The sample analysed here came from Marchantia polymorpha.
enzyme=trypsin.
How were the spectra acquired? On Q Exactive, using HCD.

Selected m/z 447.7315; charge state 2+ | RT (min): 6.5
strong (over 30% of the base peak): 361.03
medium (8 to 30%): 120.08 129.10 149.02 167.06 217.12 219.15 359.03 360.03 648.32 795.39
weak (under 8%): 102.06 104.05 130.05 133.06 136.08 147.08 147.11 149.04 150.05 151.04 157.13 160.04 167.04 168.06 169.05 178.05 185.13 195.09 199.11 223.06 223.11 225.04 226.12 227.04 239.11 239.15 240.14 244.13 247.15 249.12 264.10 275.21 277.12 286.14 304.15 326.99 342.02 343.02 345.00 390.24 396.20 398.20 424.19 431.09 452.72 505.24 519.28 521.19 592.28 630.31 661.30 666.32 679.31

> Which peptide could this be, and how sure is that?
VFEEDKK
Chance of being right: 0.99
Lower-ranked matches: -

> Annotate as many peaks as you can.
102.06 = imm. E, 120.08 = imm. F, 129.10 = y1-H2O, 147.11 = y1, 219.15 = a2, 247.15 = b2, 275.21 = y2, 390.24 = y3, 398.20 = y6++, 505.24 = b4, 519.28 = y4, 630.31 = y5-H2O, 648.32 = y5, 795.39 = y6

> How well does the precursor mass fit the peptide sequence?
The calculated m/z is 447.7320, so the error is -1.1 ppm.

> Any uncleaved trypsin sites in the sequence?
1, namely after K6.